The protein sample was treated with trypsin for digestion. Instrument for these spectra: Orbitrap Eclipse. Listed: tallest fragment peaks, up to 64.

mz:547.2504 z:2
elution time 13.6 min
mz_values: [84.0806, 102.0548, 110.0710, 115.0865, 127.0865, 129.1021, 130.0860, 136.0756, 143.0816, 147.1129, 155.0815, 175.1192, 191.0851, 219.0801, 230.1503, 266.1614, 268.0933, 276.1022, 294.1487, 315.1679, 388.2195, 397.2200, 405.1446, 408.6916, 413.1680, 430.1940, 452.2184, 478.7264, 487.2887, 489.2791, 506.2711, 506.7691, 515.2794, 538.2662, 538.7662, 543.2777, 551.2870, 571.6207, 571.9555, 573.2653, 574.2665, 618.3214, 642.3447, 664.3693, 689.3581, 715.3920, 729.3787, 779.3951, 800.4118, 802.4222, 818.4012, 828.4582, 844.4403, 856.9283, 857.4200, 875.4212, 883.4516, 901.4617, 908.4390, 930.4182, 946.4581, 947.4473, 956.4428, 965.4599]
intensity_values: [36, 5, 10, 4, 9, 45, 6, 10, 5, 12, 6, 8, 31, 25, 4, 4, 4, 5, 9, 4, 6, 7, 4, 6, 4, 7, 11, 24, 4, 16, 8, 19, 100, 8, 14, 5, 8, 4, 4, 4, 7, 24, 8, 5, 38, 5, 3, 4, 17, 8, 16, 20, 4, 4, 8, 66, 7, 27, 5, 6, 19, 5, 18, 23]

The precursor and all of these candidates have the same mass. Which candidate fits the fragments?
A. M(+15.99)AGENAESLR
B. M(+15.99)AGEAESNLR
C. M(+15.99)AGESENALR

M(+15.99)AGEAESNLR (B). Tally of matched b and y ions: 8 for A, 10 for B and 8 for C.

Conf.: near certain, 99%
Peak identities: y1 at 175.1192; y4 at 489.2791; y5 at 618.3214; y6 at 689.3581; y7 at 818.4012; y8 at 875.4212; y9 at 946.4581; b2 at 219.0801; b3 at 276.1022; b4 at 405.1446; y8-H2O at 857.4200; b2-CH4SO at 155.0815; a2 at 191.0851; immonium E at 102.0548
Likely interfering peptide: KGEDIVSAM(+15.99)K/2 at m/z 547.28, with y1 at 147.1129; y2 at 294.1487; b3 at 315.1679; b4 at 430.1940; y4 at 452.2184; b5 at 543.2777; y5 at 551.2870; b6 at 642.3447; y6 at 664.3693; b7 at 729.3787; y7 at 779.3951; b8 at 800.4118; y8 at 908.4390; b9 at 947.4473; y9 at 965.4599